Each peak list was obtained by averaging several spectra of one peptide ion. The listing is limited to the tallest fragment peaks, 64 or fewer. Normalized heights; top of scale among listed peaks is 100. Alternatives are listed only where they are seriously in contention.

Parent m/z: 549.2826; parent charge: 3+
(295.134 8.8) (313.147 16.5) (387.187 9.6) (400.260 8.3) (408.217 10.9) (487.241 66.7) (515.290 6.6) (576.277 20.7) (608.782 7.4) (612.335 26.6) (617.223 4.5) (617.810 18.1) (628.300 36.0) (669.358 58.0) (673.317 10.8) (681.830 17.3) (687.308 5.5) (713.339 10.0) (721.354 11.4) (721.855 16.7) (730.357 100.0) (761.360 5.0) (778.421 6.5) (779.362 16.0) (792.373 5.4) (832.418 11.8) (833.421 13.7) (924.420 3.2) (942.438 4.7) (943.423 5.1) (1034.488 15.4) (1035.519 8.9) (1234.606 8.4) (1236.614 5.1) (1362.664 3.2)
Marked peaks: 400.260 [y3], 515.290 [y4], 669.358 [y6], 832.418 [y7], 1234.606 [y10], 617.810 [y10^2], 1362.664 [y11], 681.830 [y11^2], 730.357 [y12^2], 487.241 [y12^3], 612.335 [b6], 1034.488 [b9], 608.782 [y10-H2O^2], 673.317 [y11-NH3^2], 721.354 [y12-H2O^2], 721.855 [y12-NH3^2], 295.134 [internal PQS-H2O], 313.147 [internal PQS], 628.300 [internal PQSIW(+15.99)]
Putative IDs:
1. SVPQSIW(+15.99)YGPDRPK - 0.99
Modified residues: oxidation on W7; Monoisotopic mass: 1644.8260 Da; Cleavages seen: 9 of 13; Stretches of unproven order: S1-V2, S5-I6, R12-K14

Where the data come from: The sample is from Zea mays. Dissociation method: CID.